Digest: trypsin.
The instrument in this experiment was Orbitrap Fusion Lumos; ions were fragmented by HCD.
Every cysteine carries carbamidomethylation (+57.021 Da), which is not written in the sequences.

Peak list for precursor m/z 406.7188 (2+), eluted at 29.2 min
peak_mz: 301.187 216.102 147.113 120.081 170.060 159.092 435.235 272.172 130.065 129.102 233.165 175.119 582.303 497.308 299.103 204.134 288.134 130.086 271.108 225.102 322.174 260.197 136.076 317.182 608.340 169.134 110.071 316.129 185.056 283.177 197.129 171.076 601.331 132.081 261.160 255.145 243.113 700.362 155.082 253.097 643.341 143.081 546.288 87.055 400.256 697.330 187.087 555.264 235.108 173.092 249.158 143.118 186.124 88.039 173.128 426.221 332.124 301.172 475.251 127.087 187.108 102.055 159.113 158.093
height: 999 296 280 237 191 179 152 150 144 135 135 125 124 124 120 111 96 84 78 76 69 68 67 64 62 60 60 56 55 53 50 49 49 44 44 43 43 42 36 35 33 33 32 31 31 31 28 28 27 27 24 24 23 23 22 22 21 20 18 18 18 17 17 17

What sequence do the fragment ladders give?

With m/z 406.7188 and charge 2+, the precursor has a neutral mass of 811.423 Da.

y ladder as read from the C-terminus, with water plus a proton (19.018) as the base:
y1 147.113: +128.095 = K
y2 204.134: +57.021 = G
y3 301.187: +97.053 = P
y4 400.256: +99.069 = V
y5 497.308: +97.052 = P
How far from the last y ion to MH+? 315.12 = a gap consistent with E + W

Reading, N- to C-terminus: <gap 315.12>PVPGK (unresolved stretches are given as masses).

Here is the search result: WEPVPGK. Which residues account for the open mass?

315.12 = WE (calculated 315.122)
Whole peptide: calculated 811.423 Da, measured 811.423.

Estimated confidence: 0.99
Assigned peaks: 147.113: y1 +K, 204.134: y2 +G, 301.187: y3 +P, 400.256: y4 +V, 497.308: y5 +P, 249.158: y5++, 316.129: b2 +WE, 129.102: y1-H2O, 130.086: y1-NH3, 186.124: y2-H2O, 187.108: y2-NH3, 283.177: y3-H2O, 608.340: y6-H2O, 288.134: a2, 102.055: imm(E), 159.092: imm(W)